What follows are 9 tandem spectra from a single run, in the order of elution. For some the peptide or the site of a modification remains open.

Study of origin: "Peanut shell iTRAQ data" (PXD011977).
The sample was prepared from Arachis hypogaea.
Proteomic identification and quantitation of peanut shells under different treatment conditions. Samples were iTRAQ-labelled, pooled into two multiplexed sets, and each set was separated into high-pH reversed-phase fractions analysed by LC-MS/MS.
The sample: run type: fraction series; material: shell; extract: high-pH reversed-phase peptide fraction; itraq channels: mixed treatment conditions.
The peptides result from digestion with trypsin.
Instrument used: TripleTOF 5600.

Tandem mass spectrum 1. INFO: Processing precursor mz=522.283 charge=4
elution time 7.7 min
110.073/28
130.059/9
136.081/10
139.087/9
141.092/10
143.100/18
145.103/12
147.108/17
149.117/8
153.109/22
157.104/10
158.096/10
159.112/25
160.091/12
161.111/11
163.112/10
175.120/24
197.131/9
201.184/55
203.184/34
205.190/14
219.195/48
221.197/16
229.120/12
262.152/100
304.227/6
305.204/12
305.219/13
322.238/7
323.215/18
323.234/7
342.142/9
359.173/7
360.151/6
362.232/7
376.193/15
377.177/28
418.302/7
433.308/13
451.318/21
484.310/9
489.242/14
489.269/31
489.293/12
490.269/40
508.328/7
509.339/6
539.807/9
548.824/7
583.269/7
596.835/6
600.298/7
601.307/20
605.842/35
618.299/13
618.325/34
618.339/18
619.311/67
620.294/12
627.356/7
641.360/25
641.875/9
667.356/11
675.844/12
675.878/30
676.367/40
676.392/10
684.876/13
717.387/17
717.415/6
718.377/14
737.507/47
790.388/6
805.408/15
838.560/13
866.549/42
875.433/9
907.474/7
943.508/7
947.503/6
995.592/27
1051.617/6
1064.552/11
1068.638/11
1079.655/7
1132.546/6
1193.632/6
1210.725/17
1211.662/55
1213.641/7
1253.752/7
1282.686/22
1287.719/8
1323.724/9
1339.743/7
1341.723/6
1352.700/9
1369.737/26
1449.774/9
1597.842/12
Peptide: (itraq8)-K(itraq8)EETNASVELN(deam)SR (confidence 85%); (itraq8)-K(itraq8)EETNASVELNSR via the M+1 peak (confidence 15%)
Either deamidation, or the instrument picked a heavier isotope.
Peaks accounted for (first sequence): 175.120 = y1, 262.152 = y2, 377.177 = y3, 490.269 = y4, 619.311 = y5, 718.377 = y6, 805.408 = y7, 737.507 = b1, 866.549 = b2, 995.592 = b3, 548.824 = b4 2+, 605.842 = b5 2+, 641.360 = b6 2+, 684.876 = b7 2+, 359.173 = y3-H2O, 360.151 = y3-NH3, 489.293 = b3-H2O 2+, 596.835 = b5-H2O 2+, 675.878 = b7-H2O 2+, 676.367 = b7-NH3 2+, 947.503 = b12-H2O 2+, 838.560 = a2

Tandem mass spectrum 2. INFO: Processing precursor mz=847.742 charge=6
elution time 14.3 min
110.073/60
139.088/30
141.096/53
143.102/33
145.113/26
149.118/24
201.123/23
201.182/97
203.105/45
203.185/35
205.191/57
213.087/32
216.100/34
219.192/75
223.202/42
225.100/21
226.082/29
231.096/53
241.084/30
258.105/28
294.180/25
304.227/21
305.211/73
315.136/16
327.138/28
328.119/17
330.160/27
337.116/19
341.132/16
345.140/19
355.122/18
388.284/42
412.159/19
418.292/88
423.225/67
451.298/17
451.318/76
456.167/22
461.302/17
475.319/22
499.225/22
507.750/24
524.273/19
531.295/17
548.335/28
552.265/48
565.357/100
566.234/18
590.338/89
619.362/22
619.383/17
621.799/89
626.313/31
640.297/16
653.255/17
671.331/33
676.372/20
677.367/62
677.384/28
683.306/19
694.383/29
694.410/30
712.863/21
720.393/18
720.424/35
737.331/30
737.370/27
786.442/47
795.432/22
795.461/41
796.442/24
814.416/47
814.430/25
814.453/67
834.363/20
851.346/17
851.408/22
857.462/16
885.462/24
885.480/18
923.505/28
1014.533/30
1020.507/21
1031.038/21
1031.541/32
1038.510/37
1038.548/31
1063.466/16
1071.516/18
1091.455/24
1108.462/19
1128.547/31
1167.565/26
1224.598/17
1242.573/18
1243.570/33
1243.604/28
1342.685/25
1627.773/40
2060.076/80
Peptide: (itraq8)-IGN(deam)SHAEGGNVTADK(itraq8)PPVEEGQNQEMVTEASQEN(deam)GATENK(itraq8) (confidence 85%)
Peaks accounted for: 451.318 = y1, 565.357 = y2, 694.410 = y3, 795.461 = y4, 923.505 = y6, 1038.548 = y7, 1167.565 = y8, 418.292 = b1, 475.319 = b2, 590.338 = b3, 677.384 = b4, 814.430 = b5, 885.480 = b6, 1014.533 = b7, 507.750 = b7 2+, 1071.516 = b8, 1128.547 = b9, 1242.573 = b10, 621.799 = b10 2+, 671.331 = b11 2+, 1031.038 = b15 2+, 548.335 = y2-NH3, 1020.507 = y7-H2O, 1224.598 = b10-H2O, 712.863 = b12-H2O 2+, 786.442 = a5, 258.105 = int(AEG), 294.180 = int(PPV), 345.140 = int(SQE), 423.225 = int(PPVE), 552.265 = int(PPVEE), 110.073 = immonium H, 305.211 = whole tag, 1031.541 = b15 2+ isotope

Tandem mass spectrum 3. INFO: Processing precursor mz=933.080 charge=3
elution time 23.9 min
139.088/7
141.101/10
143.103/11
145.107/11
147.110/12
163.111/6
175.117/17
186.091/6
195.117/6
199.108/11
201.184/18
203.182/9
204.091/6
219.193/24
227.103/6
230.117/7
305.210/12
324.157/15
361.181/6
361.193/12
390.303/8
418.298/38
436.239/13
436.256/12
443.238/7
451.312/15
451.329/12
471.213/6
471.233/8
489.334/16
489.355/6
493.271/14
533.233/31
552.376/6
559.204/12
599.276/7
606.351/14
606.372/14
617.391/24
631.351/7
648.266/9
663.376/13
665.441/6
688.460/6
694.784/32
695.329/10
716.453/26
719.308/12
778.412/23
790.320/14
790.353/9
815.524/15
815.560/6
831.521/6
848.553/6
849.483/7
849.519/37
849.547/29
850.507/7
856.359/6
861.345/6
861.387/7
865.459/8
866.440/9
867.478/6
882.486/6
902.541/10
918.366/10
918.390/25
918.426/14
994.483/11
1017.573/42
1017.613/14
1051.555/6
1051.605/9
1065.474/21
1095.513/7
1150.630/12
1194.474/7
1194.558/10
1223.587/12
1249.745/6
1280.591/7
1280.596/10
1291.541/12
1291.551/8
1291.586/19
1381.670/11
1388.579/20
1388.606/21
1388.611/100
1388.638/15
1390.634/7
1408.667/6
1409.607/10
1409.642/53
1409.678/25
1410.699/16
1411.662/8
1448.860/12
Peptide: (itraq8)-MGLGN(deam)SETQGEPPEFGAAADGDADR (confidence 99%)
Peaks accounted for: 175.117 = y1, 361.181 = y3, 533.233 = y5, 648.266 = y6, 719.308 = y7, 790.320 = y8, 918.390 = y10, 1065.474 = y11, 1291.551 = y13, 1388.606 = y14, 436.256 = b1, 493.271 = b2, 606.351 = b3, 663.376 = b4, 778.412 = b5, 994.483 = b7, 1095.513 = b8, 1223.587 = b9, 1280.596 = b10, 1409.642 = b11, 324.157 = int(EPP), 305.210 = whole tag

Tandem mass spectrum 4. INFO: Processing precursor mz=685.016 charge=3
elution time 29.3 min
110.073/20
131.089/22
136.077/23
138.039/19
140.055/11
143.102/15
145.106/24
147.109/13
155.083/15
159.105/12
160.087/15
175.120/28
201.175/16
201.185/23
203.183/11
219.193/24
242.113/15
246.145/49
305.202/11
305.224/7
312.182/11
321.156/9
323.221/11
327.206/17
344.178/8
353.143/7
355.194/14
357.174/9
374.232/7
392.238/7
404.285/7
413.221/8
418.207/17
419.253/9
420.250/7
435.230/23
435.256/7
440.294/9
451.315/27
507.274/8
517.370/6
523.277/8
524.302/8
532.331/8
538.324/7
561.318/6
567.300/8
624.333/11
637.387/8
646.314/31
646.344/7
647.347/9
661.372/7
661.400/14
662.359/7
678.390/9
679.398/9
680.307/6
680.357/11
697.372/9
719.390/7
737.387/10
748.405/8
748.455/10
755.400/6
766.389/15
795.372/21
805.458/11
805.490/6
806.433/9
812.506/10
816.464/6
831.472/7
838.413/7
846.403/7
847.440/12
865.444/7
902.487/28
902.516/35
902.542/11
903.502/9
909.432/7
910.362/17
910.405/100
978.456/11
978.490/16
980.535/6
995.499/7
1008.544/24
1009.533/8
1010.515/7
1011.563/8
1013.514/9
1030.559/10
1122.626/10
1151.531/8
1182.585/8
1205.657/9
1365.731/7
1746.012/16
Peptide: (itraq8)-Q(-nh3)TYDDIQPGSIIPYR (confidence 65%)
Peaks accounted for: 175.120 = y1, 435.230 = y3, 661.400 = y5, 805.458 = y7, 902.516 = y8, 1030.559 = y9, 680.357 = b3, 795.372 = b4, 910.405 = b5, 1151.531 = b7, 321.156 = y2-NH3, 418.207 = y3-NH3, 507.274 = y9-NH3 2+, 242.113 = int(PGS), 355.194 = int(PGSI), 357.174 = int(DIQ), 136.077 = immonium Y

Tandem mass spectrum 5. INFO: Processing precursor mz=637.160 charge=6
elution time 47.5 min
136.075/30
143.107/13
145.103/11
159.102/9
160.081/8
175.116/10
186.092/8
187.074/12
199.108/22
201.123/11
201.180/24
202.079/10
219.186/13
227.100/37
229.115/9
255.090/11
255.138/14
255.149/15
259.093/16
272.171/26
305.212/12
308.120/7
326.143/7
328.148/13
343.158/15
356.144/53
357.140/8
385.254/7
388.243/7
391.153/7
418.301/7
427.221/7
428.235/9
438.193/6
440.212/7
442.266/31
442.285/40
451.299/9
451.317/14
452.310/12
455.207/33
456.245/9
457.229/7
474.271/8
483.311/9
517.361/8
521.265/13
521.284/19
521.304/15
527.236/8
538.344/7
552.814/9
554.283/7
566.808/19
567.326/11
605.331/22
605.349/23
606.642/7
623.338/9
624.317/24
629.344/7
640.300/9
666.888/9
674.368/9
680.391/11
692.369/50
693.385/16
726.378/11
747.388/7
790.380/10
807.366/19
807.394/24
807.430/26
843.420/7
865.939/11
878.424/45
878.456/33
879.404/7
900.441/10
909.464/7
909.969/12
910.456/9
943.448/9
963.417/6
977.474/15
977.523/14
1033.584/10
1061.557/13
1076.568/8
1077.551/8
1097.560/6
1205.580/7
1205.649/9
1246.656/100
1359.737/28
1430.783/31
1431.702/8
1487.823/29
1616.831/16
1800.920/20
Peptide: (itraq8)-TDSRPSIANLAGENSIIDNLPEEVVAN(deam)SYGLPR via the M+1 peak (confidence 80%); (itraq8)-TDSRPSIANLAGENSIIDN(deam)LPEEVVAN(deam)SYGLPR (confidence 10%)
Either deamidation, or the instrument picked a heavier isotope.
Peaks accounted for (first sequence): 175.116 = y1, 272.171 = y2, 385.254 = y3, 442.285 = y4, 605.349 = y5, 692.369 = y6, 807.394 = y7, 878.424 = y8, 977.523 = y9, 1076.568 = y10, 1431.702 = y13, 521.284 = b2, 566.808 = b8 2+, 1246.656 = b9, 1359.737 = b10, 680.391 = b10 2+, 1430.783 = b11, 1487.823 = b12, 1616.831 = b13, 865.939 = b14 2+, 909.464 = b15 2+, 255.149 = y2-NH3, 674.368 = y6-H2O, 790.380 = y7-NH3, 747.388 = b4-NH3, 1800.920 = b15-NH3, 900.441 = b15-H2O 2+, 199.108 = int(PE-CO), 201.123 = int(SI), 202.079 = int(NS), 227.100 = int(PE), 229.115 = int(ID), 259.093 = int(EE), 308.120 = int(SYG), 343.158 = int(IDN), 356.144 = int(PEE), 440.212 = int(DNLP), 456.245 = int(IIDN), 457.229 = int(EEVV), 554.283 = int(PEEVV), 136.075 = immonium Y, 305.212 = whole tag, 909.969 = b15 2+ isotope

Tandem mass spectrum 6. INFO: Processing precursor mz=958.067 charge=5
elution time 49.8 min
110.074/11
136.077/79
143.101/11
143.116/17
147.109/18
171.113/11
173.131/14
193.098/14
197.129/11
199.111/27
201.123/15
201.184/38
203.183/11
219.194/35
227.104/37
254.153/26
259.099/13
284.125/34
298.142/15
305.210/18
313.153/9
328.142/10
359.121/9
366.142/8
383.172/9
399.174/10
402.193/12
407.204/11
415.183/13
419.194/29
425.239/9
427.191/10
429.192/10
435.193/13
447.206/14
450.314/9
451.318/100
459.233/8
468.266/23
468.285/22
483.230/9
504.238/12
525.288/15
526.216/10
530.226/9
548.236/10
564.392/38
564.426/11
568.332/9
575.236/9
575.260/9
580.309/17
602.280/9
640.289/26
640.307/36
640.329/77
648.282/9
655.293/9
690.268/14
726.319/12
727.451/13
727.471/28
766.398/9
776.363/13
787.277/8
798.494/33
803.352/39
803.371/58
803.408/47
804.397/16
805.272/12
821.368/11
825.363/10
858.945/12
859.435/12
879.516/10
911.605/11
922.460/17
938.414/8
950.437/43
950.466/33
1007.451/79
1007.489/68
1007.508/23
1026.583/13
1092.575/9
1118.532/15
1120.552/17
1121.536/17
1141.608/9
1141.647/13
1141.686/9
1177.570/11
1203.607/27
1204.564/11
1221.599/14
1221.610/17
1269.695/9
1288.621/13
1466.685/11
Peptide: (itraq8)-YGDYFGITVAGYPEAHPDVIGSDGLATPEGYQN(deam)DLAYLK(itraq8) (confidence 85%)
Peaks accounted for: 451.318 = y1, 564.392 = y2, 727.471 = y3, 798.494 = y4, 911.605 = y5, 1141.647 = y7, 1269.695 = y8, 468.285 = b1, 525.288 = b2, 640.329 = b3, 950.466 = b5, 1007.489 = b6, 1120.552 = b7, 1221.610 = b8, 1203.607 = b8-H2O, 922.460 = a5, 1092.575 = a7, 284.125 = int(PEG), 298.142 = int(PEA), 359.121 = int(QN(deam)D), 415.183 = int(N(deam)DLA), 425.239 = int(PDVI), 110.074 = immonium H, 136.077 = immonium Y

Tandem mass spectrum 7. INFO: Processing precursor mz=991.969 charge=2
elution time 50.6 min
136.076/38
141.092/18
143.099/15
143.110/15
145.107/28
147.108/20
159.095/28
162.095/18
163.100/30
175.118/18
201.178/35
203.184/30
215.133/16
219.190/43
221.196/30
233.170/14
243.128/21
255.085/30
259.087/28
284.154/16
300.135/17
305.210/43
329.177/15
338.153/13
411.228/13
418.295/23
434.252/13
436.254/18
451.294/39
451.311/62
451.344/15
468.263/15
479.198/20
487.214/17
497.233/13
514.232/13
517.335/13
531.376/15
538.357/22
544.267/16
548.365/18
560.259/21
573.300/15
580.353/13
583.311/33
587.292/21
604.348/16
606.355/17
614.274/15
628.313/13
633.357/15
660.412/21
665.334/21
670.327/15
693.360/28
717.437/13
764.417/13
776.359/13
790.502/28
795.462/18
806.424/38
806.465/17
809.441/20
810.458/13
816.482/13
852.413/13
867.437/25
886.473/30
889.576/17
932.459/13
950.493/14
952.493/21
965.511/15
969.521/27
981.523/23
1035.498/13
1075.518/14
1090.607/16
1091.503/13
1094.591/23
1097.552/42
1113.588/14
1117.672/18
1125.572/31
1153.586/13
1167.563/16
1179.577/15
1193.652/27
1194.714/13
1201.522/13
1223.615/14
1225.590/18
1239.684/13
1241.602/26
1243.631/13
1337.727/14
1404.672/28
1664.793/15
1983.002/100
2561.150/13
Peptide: (itraq8)-MQEIYGASGYFLEGN (confidence 30%)
Peaks accounted for: 436.254 = b1, 693.360 = b3, 806.424 = b4, 969.521 = b5, 1097.552 = b7, 1241.602 = b9, 1404.672 = b10, 952.493 = b5-NH3, 1167.563 = b8-NH3, 1223.615 = b9-H2O, 136.076 = immonium Y, 305.210 = whole tag

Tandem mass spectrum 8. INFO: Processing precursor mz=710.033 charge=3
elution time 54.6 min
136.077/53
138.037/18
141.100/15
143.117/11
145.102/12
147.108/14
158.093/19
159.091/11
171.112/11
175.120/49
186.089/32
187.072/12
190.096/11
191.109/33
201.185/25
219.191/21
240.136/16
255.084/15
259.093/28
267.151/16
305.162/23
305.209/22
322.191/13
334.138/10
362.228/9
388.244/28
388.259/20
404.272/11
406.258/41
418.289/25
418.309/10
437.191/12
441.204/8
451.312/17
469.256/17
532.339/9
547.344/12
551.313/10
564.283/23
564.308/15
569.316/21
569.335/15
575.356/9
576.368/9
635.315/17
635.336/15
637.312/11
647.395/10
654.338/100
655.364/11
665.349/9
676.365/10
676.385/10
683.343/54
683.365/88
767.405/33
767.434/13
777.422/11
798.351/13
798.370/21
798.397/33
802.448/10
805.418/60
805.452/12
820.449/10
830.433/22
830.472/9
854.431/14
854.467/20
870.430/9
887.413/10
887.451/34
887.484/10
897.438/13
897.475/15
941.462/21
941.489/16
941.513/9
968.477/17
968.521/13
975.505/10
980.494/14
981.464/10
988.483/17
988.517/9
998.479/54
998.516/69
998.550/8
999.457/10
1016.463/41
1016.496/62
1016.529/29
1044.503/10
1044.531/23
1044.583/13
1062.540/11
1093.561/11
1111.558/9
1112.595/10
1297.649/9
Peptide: (itraq8)-TYNFGELGSSLGQFFR via the M+1 peak (confidence 90%)
Peaks accounted for: 175.120 = y1, 322.191 = y2, 469.256 = y3, 654.338 = y5, 767.434 = y6, 854.467 = y7, 941.489 = y8, 998.516 = y9, 1297.649 = y12, 406.258 = b1, 569.316 = b2, 683.365 = b3, 830.433 = b4, 887.451 = b5, 1016.496 = b6, 158.093 = y1-NH3, 305.162 = y2-NH3, 637.312 = y5-NH3, 980.494 = y9-H2O, 981.464 = y9-NH3, 1093.561 = y10-H2O, 551.313 = b2-H2O, 665.349 = b3-H2O, 870.430 = b5-NH3, 998.479 = b6-H2O, 999.457 = b6-NH3, 1111.558 = b7-H2O, 655.364 = a3, 143.117 = int(LG-CO), 171.112 = int(LG), 186.089 = int(GQ), 187.072 = int(GE), 334.138 = int(FGE), 136.077 = immonium Y

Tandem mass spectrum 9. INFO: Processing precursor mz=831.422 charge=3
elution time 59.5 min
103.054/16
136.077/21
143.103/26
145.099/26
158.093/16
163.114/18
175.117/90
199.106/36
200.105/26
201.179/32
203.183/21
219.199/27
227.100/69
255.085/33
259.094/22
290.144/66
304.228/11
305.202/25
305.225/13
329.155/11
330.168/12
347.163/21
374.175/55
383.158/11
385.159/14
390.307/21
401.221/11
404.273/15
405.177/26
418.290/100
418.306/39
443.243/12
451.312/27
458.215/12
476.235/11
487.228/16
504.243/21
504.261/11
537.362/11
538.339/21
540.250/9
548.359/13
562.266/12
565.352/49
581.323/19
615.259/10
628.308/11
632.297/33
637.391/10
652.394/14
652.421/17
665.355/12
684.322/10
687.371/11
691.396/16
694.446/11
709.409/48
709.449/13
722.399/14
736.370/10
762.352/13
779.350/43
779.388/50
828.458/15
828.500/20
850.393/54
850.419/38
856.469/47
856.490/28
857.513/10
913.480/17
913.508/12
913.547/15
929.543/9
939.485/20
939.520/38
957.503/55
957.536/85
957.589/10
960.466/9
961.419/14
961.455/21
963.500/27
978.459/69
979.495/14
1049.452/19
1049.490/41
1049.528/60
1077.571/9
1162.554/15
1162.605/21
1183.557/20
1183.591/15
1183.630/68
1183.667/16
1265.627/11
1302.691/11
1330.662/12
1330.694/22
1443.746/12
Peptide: (itraq8)-IFSGFTPEFLAQAFQVDDR (confidence 99%)
Peaks accounted for: 175.117 = y1, 290.144 = y2, 405.177 = y3, 504.243 = y4, 632.297 = y5, 850.393 = y7, 978.459 = y8, 1049.490 = y9, 1162.605 = y10, 418.290 = b1, 652.394 = b3, 709.409 = b4, 856.490 = b5, 957.536 = b6, 1183.630 = b8, 1330.694 = b9, 158.093 = y1-NH3, 762.352 = y6-NH3, 960.466 = y8-H2O, 961.455 = y8-NH3, 691.396 = b4-H2O, 939.520 = b6-H2O, 390.307 = a1, 537.362 = a2, 1302.691 = a9